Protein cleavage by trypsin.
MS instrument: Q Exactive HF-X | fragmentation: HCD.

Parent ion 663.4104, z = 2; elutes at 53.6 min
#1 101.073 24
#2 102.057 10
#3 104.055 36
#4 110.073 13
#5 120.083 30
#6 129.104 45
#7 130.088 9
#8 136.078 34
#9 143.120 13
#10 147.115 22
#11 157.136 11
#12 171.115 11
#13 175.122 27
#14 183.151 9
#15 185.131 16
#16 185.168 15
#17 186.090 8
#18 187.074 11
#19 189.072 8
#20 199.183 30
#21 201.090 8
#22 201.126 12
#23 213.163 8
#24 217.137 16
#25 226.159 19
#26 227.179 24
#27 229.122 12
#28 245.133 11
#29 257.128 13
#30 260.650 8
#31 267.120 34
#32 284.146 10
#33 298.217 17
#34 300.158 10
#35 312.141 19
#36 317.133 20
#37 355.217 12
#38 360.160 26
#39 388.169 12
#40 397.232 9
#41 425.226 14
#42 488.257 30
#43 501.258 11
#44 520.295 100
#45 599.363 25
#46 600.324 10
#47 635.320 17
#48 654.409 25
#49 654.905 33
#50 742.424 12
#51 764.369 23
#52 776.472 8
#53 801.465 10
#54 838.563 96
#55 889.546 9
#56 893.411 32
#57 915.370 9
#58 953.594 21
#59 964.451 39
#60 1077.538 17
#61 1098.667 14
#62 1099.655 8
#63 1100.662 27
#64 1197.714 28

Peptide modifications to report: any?
No modifications to list.

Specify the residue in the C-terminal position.
R (arginine).

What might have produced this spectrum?
#1 KPFDPQVLLLR: 0.99

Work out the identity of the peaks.
175.122 [y1], 838.563 [y7], 953.594 [y8], 1100.662 [y9], 1197.714 [y10], 599.363 [y10 2+], 226.159 [b2], 488.257 [b4], 355.217 [b3-H2O], 654.409 [precursor-H2O 2+], 360.160 [internal PFD], 101.073 [imm Q], 120.083 [imm F], 654.905 [precursor-H2O 2+ isotope]

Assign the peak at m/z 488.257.
Peak at m/z 488.257, assigned b4: the first 4 residues (KPFD), charge 1+.

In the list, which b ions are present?
b2 and b4.

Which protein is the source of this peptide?
DNA-binding response regulator (BTBSAS_50119, A0A1D2KM62, Brochothrix thermosphacta), residues 100 to 110.